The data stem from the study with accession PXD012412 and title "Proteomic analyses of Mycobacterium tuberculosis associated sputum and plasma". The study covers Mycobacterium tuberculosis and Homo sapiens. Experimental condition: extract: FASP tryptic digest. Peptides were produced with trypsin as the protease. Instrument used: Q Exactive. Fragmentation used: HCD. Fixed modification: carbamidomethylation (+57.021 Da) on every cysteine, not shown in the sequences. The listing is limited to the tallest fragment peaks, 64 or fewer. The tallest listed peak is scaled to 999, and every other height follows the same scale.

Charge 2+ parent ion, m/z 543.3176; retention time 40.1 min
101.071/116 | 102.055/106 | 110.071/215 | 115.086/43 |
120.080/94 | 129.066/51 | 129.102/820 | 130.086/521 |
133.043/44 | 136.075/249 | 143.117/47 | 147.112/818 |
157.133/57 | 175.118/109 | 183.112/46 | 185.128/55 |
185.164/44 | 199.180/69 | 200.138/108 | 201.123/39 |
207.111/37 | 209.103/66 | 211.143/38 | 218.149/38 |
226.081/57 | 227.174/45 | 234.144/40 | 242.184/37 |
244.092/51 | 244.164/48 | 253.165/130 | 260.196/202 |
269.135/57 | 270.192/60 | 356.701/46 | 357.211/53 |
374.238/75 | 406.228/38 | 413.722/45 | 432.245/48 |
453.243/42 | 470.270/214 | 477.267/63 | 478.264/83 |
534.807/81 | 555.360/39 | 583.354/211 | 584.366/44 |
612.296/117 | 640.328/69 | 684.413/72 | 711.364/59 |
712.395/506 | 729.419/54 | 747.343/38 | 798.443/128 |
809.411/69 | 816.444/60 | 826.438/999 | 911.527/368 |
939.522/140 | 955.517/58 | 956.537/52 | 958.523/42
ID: LRAEIENIK
Confidence: 0.99
Modified residues: none
Precursor mass error: -3.1 ppm
Intensity explained: 71%
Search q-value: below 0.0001
From protein: Keratin, type II cytoskeletal 4 (KRT4, P19013)
Protein positions: 365-373
Measured neutral mass: 1084.621 Da
Order not fixed by the main ion series: L1-R2, A3-E4
Assigned peaks:
826.438,b7
129.102,y1-H2O
147.112,y1
130.086,y1-NH3
712.395,b6
911.527,a8
470.270,b4
583.354,b5
260.196,y2
939.522,b8
253.165,b2-NH3
798.443,a7
102.055,Imm-E
478.264,y8-NH3(2+)
534.807,parent-NH3(2+)
374.238,y3
809.411,b7-NH3
270.192,b2
816.444,y7
955.517,y8-NH3
226.081,int. EN-H2O
357.211,y3-NH3
244.092,int. EN
356.701,b6(2+)
413.722,b7(2+)
453.243,b4-NH3
555.360,a5
242.184,y2-H2O